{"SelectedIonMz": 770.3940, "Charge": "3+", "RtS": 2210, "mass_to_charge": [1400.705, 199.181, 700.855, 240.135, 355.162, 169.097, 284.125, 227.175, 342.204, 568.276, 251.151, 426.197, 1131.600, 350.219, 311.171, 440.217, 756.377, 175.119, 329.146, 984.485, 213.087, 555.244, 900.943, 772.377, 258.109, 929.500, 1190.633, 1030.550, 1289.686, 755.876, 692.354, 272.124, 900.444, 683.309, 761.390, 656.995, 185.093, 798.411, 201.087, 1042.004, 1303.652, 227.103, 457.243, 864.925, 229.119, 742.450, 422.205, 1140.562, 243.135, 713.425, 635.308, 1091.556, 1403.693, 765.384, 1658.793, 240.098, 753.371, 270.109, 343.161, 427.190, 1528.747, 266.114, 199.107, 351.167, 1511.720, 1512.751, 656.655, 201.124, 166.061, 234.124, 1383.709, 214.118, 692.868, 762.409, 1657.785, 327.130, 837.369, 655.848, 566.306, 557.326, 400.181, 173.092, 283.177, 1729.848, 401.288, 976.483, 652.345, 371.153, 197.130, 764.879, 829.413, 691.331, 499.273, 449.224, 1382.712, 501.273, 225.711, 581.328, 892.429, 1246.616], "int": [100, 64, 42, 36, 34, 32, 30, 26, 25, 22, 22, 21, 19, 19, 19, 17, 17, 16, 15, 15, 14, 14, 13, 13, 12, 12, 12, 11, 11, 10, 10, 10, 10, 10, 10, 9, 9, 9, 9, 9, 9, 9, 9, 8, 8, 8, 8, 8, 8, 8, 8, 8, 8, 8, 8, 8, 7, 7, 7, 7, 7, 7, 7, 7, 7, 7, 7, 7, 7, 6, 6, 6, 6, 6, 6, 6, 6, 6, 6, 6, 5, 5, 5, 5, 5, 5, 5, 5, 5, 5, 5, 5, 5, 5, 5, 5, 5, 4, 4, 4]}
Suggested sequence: ILDPAAAEQPGDTTSERPAKEL (0.99)
PTMs: none
Error: +2.4 ppm
Explained intensity: 62%
Backbone bonds with an ion: 14 of 21
Neutral mass: 2308.160 Da
Order taken from the database: P4-A5, S15-E16, P18-L22
Fragment ions:
199.181	a2
214.118	internal AAA
227.175	b2
240.135	internal PAA
243.135	y2-H2O
270.109	internal PGD
272.124	internal AAE
284.125	internal DPA
311.171	internal PAAA
329.146	internal AEQ
342.204	b3
343.161	internal AAAE
355.162	internal EQP
400.181	internal AAEQ
426.197	internal AEQP
440.217	internal PAAAE
557.326	y5
566.306	y10 2+
568.276	internal PAAAEQ
581.328	b6
656.655	y19 3+
656.995	y19 3+ iso1
692.354	y13-NH3 2+
700.855	y13 2+
713.425	y6
755.876	y14-H2O 2+
756.377	y14-NH3 2+
764.879	y14 2+
765.384	y14 2+ iso1
829.413	y15 2+
864.925	y16 2+
892.429	b9-NH3
900.444	y17 2+
900.943	y17 2+ iso1
929.500	y8
984.485	y19 2+
1030.550	y9
1042.004	y20 2+
1131.600	y10
1246.616	y11
1303.652	y12
1382.712	y13-H2O
1383.709	y13-H2O iso1
1400.705	y13
1511.720	y14-NH3
1528.747	y14
1657.785	y15
1658.793	y15 iso1
Probably mixed in: IHVVSGVVEGEVSTK (2+, m/z 770.42): b2 251.151, b3 350.219, y11 1091.556, y12 1190.633, y13 1289.686

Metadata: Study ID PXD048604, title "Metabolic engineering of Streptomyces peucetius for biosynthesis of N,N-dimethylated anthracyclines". The sample analysed here came from Streptomyces peucetius subsp. caesius. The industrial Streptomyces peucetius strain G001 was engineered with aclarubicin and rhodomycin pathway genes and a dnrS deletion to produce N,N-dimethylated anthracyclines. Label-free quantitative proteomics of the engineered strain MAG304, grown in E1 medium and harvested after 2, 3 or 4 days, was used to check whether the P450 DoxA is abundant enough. The peptides result from digestion with trypsin. Instrument = Q Exactive HF; fragmentation = HCD.